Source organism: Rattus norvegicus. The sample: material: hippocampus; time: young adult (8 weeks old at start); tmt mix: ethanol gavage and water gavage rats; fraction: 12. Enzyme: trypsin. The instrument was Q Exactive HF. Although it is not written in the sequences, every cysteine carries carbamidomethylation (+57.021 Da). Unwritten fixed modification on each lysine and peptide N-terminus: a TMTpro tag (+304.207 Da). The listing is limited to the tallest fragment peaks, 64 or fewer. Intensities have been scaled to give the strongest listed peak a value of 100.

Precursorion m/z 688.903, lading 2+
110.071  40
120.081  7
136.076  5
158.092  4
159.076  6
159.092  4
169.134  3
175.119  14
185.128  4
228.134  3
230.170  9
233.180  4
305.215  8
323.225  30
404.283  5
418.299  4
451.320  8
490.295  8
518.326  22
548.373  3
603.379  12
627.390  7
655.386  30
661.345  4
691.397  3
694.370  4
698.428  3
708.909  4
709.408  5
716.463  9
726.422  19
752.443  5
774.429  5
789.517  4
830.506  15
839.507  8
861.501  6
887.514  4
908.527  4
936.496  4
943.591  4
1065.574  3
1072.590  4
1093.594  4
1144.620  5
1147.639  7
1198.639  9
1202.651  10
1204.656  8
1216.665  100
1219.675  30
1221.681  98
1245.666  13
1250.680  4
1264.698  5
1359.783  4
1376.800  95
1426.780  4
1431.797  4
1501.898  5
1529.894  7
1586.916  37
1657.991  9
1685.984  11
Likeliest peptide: GQILNIQMR
Assignment confidence: 90%
Chemical formula: C53[13C]7H106N16[15N]2O16S
Theoretical neutral mass: 1375.7930 Da
Matched intensity: 22%
Measured neutral mass: 1375.791 Da
Stretches of unproven order: G1-Q2, Q7-M8
Fragment matches: 158.092 y1-NH3 | 175.119 y1 | 305.215 cleaved tag | 490.295 b2 | 603.379 b3 | 661.345 y5 | 716.463 b4 | 774.429 y6 | 830.506 b5 | 887.514 y7 | 943.591 b6 | 1376.800 prec